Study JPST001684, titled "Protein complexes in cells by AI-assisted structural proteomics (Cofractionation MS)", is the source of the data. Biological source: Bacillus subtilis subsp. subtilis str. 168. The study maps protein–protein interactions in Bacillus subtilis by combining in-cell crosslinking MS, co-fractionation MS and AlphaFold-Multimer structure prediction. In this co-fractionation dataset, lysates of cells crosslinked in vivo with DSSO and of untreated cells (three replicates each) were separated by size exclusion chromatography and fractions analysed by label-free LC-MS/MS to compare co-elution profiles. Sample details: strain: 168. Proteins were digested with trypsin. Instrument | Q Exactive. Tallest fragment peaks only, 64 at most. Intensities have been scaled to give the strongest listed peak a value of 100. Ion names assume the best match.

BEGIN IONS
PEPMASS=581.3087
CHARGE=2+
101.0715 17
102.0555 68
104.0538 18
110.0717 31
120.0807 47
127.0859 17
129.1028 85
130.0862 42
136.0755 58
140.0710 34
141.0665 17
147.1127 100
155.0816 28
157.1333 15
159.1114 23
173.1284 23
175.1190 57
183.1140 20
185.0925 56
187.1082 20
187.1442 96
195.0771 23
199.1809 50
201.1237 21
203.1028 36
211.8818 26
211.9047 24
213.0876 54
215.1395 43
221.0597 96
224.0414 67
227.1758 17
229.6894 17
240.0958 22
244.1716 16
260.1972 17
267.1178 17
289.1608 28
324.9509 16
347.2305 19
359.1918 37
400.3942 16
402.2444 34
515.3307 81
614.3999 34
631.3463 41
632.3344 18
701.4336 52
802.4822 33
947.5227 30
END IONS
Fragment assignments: y1 +R = 175.1190 | y2 +N = 289.1608 | y3 +L = 402.2444 | y4 +L = 515.3307 | y5 +V = 614.3999 | y6 +S = 701.4336 | y7 +T = 802.4822 | b2-H2O = 213.0876 | a1 = 102.0555 | a2 = 203.1028
Match: ETETSVLLNR
Estimated confidence: very strong, 99%
Mods: none
Molecular formula: C48H84N14O19
Mass error: -0.7 ppm
Intensity explained: 26%
Backbone bonds with an ion: 7 of 9
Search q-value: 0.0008
Species: Bacillus subtilis
Residues whose order the peaks leave open: E1-E3